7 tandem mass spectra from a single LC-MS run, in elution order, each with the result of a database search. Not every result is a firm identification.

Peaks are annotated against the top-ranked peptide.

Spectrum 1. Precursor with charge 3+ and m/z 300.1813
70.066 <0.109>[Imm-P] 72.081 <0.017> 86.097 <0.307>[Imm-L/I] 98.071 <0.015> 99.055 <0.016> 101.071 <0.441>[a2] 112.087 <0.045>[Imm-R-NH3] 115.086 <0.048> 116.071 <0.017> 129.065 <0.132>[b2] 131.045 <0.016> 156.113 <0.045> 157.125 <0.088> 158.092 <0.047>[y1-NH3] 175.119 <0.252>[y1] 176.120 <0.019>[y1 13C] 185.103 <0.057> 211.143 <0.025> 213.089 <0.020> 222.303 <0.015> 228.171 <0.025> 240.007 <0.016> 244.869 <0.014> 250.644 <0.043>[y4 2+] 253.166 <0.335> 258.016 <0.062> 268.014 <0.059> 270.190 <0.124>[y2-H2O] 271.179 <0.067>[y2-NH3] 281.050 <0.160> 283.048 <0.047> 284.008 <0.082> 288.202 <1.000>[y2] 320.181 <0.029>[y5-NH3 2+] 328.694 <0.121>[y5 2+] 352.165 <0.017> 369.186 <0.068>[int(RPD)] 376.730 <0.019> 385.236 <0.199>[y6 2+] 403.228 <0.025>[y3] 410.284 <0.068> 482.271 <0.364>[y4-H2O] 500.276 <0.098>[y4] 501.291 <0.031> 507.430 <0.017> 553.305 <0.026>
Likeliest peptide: GAIRPDIR as its M+1 isotope [almost certain]
Elemental formula: C38H68N14O11; Theoretical neutral mass: 896.5192 Da; Explained intensity: 72%; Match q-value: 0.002; Precursor neutral mass: 897.522 Da (M+1 peak)

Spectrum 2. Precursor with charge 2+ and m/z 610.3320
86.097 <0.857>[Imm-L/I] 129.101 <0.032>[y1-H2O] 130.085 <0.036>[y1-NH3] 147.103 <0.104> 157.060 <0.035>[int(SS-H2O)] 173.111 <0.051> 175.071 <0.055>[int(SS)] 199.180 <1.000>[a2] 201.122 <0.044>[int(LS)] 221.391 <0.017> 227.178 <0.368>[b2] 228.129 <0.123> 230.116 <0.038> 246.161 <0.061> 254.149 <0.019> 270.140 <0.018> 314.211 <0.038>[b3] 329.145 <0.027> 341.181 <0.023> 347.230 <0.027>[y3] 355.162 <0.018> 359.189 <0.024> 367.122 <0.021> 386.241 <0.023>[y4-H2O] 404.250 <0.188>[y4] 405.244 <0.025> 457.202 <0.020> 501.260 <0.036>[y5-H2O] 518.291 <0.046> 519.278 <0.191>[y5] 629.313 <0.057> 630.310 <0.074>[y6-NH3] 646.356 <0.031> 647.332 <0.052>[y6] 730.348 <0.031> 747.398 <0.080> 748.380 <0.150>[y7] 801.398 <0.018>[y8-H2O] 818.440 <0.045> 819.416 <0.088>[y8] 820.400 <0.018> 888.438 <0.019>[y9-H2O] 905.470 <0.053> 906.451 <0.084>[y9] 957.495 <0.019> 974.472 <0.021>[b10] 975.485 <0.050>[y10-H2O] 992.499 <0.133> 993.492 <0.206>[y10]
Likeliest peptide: LLSSATQN[+0.9840]GTVK [almost certain]
Elemental formula: C51H90N14O20; Theoretical neutral mass: 1218.6456 Da; Precursor mass error: +3.2 ppm; Explained intensity: 77%; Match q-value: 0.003; Precursor neutral mass: 1218.649 Da

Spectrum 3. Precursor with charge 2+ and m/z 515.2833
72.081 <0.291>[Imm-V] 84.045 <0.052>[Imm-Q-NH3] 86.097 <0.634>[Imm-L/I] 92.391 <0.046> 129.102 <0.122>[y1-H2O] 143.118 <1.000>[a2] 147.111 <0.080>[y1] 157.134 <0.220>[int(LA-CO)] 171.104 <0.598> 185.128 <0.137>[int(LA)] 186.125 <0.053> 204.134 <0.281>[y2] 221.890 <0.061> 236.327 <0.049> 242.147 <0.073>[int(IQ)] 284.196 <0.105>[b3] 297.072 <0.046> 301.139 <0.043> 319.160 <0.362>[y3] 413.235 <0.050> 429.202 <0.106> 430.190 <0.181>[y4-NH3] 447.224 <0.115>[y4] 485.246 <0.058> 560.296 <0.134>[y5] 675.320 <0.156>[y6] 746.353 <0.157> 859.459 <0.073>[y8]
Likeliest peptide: AVLADIQN[+0.9840]GK [almost certain]
Elemental formula: C44H76N12O16; Theoretical neutral mass: 1028.5502 Da; Precursor mass error: +1.8 ppm; Explained intensity: 76%; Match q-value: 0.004; Precursor neutral mass: 1028.552 Da

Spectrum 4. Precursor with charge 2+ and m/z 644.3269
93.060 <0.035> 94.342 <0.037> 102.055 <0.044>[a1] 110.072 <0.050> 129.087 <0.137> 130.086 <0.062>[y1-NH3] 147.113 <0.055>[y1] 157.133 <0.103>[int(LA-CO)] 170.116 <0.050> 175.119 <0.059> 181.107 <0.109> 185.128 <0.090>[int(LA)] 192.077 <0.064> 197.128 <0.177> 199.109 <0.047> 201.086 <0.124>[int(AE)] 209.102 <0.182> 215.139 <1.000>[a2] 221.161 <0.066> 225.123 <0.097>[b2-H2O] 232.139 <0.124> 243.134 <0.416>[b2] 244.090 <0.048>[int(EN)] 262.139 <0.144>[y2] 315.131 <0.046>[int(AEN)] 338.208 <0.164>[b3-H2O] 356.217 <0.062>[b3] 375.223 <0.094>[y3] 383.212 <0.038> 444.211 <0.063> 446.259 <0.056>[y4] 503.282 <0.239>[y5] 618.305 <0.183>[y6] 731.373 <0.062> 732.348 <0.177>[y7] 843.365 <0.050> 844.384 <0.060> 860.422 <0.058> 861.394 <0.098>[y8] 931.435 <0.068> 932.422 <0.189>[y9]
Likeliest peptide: EILAENN[+0.9840]GALDK [about even]; alternatively EIIAENN[+0.9840]GALDK [about even]
Precursor neutral mass: 1286.639 Da

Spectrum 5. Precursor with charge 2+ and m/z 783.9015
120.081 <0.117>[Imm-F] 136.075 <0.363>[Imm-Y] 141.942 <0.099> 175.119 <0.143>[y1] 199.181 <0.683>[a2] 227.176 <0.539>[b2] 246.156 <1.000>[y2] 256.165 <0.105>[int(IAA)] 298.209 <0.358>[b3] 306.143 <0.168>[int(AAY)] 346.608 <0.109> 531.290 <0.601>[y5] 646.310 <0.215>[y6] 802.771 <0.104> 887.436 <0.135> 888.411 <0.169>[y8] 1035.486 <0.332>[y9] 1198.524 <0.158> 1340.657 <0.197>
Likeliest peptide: LIAAYFNQN[+0.9840]GIDAR [almost certain]
Elemental formula: C70H107N19O22; Theoretical neutral mass: 1565.7838 Da; Precursor mass error: +3.0 ppm; Explained intensity: 86%; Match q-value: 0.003; Precursor neutral mass: 1565.788 Da

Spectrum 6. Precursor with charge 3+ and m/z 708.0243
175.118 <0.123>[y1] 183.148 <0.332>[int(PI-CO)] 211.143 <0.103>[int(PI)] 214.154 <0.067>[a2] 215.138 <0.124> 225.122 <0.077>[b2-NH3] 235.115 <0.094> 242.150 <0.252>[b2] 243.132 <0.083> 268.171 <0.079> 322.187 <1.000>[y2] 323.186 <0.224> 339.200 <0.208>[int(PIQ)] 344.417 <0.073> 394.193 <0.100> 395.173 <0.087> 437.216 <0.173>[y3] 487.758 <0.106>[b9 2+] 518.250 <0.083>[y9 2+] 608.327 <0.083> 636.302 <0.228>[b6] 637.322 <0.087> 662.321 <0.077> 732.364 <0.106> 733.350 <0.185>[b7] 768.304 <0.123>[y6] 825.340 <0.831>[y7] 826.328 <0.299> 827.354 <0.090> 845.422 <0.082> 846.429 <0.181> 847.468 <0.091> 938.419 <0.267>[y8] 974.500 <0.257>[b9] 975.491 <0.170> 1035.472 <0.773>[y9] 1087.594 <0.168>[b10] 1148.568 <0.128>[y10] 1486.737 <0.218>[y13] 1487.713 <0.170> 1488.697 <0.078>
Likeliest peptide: LQAN[+0.9840]AHPIQLPIGSEDDFR [highly likely]
Elemental formula: C93H144N26O31; Theoretical neutral mass: 2121.0491 Da; Precursor mass error: +0.9 ppm; Explained intensity: 71%; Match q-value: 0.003; Precursor neutral mass: 2121.051 Da

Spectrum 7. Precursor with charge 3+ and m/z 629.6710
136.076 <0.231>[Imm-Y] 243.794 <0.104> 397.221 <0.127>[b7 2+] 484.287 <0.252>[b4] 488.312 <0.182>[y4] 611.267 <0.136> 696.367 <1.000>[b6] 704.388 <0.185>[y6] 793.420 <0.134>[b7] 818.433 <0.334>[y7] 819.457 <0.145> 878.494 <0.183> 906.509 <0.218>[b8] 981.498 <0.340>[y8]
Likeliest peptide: RDVLPDPLYNSQ[+0.9840]LVTR [more likely than not]; alternatively RDVLPDPLYN[+0.9840]SQLVTR [less likely]
Precursor neutral mass: 1885.991 Da

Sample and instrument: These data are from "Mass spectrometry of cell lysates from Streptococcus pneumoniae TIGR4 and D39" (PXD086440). Species in the dataset: Streptococcus pneumoniae TIGR4 and Streptococcus pneumoniae D39. Cell lysates of Streptococcus pneumoniae strains TIGR4, a TIGR4 prp deletion mutant and D39 were fractionated by size-exclusion chromatography to identify an unknown protease. Protein bands from SDS-PAGE of the collected fractions were excised and identified by LC-MS/MS. Enzymatic digestion was performed using trypsin. Spectra were acquired on Q Exactive HF.